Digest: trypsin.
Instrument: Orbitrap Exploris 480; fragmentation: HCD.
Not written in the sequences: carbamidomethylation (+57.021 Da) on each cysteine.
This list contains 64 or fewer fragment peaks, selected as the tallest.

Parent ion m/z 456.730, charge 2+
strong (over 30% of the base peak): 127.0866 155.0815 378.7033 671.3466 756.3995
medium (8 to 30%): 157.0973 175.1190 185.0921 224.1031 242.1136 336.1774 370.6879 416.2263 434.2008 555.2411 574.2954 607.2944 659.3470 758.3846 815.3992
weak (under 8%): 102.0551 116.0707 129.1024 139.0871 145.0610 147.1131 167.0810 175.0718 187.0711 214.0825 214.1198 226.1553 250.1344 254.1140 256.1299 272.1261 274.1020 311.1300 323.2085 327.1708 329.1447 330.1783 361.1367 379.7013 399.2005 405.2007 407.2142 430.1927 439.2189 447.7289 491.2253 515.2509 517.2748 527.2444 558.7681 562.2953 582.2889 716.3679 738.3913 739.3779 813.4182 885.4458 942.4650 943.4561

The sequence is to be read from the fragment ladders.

Converting the precursor at m/z 456.730 (2+) to neutral mass gives 911.445 Da.

y series read C-terminus first; origin at water plus a proton (19.018):
y1 175.1190: +156.1012 = R
y 416.2263: +241.1073 = residues left unassigned
y 517.2748: +101.0485 = T
y 574.2954: +57.0206 = G
y 671.3466: +97.0512 = P
y 758.3846: +87.0380 = S
y 815.3992: +57.0146 = G
Between the last y ion and the whole peptide (MH+): 97.05 = P

The b series goes from the N-terminus, and its starting value is a proton (1.007):
b2 155.0815: +154.0742 = a gap that fits G + P (order open)
b3 242.1136: +87.0321 = S

Partial sequence: PGSPGT<241.1073>R.

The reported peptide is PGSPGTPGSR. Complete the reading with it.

Gap 241.1073 -> PGS (241.106)
Total: 911.446 Da calculated, 911.445 Da from the precursor.

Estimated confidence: confident
Ions assigned:
* 127.09 = a2
* 155.08 = b2
* 671.35 = y7
* 815.40 = y9
* 242.11 = b3
* 416.23 = y4
* 175.12 = y1
* 758.38 = y8
* 336.18 = y7(2+)
* 185.09 = int SP
* 574.30 = y6
* 157.10 = int SP-28
* 370.69 = y8-18(2+)
* 224.10 = b3-18
* 517.27 = y5
* 399.20 = y4-17
* 145.06 = int GS
* 327.17 = y7-18(2+)
* 167.08 = int SP-18
* 214.12 = a3
* 256.13 = int PGT
* 447.73 = p-18(2+)
* 250.13 = y5-18(2+)